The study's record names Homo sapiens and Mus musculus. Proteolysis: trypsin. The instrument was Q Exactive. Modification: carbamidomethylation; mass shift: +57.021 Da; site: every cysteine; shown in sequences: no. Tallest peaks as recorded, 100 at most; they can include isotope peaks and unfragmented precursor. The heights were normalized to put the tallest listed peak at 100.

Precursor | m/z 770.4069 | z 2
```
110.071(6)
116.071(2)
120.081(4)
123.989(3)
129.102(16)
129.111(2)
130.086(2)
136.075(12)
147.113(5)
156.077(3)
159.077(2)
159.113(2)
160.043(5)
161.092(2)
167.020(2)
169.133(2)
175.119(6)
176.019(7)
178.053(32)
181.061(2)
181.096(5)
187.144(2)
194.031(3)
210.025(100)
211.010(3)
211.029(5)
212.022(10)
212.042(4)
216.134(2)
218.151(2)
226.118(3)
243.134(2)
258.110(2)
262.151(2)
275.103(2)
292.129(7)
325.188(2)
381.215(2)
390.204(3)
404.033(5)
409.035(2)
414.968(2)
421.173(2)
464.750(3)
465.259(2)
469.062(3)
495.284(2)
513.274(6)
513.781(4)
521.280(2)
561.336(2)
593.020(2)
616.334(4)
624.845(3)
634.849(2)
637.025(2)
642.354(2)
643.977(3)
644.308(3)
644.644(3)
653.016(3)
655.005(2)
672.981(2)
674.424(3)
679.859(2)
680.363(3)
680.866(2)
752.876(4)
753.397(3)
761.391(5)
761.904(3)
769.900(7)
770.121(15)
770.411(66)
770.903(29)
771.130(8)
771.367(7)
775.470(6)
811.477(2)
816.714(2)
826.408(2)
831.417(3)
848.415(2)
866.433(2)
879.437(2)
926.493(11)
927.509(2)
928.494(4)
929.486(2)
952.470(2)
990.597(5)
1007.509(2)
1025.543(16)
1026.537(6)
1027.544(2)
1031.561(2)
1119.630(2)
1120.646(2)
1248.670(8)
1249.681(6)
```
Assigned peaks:
ion	m/z
imm. Y	136.075
y1	175.119
y2	262.151
b2-17	275.103
b2	292.129
b3	421.173
y5	561.336
y11-17^2	616.334
y11^2	624.845
y6	674.424
y12-18^2	679.859
y12-17^2	680.363
y12-17^2 iso1	680.866
parent-18^2	761.391
parent^2	770.411
y7	775.470
y9	990.597
y10	1119.630
y11	1248.670
y11 iso1	1249.681
Leading candidate: YQEESKTLSLVSR 99%
PTMs: none
Chemical formula: C66H110N18O24
Explained intensity: 25%
Bond coverage: 8 of 12
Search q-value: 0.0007
Measured neutral mass: 1538.799 Da
Residues whose order the peaks leave open: Y1-Q2, S5-K6, S9-V11